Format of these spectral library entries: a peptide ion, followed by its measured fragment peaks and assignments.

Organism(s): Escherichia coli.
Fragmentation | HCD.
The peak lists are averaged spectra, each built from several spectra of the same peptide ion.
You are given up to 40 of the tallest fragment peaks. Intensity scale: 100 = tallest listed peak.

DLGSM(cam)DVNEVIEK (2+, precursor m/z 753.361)
110.072	14	?
129.102	38	y1-H2O+
130.086	19	y1-NH3+
136.076	55	?
147.113	35	y1+
171.077	12	?
175.119	9	?
201.123	100	a2+
229.118	38	b2+
240.134	10	?
258.145	33	a3+
276.155	34	y2+
286.139	16	b3+
389.240	27	y3+
438.200	9	?
442.191	8	?
488.310	10	y4+
514.768	10	?
549.277	47	?
571.238	9	?
577.788	34	?
586.794	48	?
642.308	15	?
643.332	12	?
670.304	25	?
682.841	8	?
691.844	26	?
700.385	10	?
700.849	58	?
731.393	62	y6+
784.348	12	?
830.463	13	y7+
913.388	18	?
945.487	35	y8+
994.448	7	?
1012.462	15	?
1028.521	9	?
1080.521	20	?
1154.570	16	?
1172.581	31	?
Confidence: secure, 98%